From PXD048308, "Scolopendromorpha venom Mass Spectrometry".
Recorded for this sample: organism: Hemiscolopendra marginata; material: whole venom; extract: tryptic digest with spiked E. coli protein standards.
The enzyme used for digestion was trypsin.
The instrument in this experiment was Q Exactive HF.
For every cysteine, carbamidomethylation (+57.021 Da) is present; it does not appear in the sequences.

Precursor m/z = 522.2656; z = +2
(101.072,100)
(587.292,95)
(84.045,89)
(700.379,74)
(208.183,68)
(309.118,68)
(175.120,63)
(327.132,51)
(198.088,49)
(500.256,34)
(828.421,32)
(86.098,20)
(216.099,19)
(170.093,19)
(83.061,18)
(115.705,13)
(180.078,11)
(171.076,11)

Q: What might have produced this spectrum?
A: QSQLSSTHR 99%

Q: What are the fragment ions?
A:
y1: 175.12
y4: 500.26
y5: 587.29
y6: 700.38
b2: 216.10
b2-H2O: 198.09
b3-NH3: 327.13
a1: 101.07
immonium Q-NH3: 84.05
immonium L/I: 86.10

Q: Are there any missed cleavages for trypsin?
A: Zero missed sites.

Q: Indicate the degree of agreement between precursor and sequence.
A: Using the theoretical m/z of 522.2651, one obtains an error of +1.0 ppm.

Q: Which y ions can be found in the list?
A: y1, y4, y5 and y6.

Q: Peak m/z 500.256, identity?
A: m/z 500.256 is identified as y4, representing the last 4 residues (STHR), charge 1+.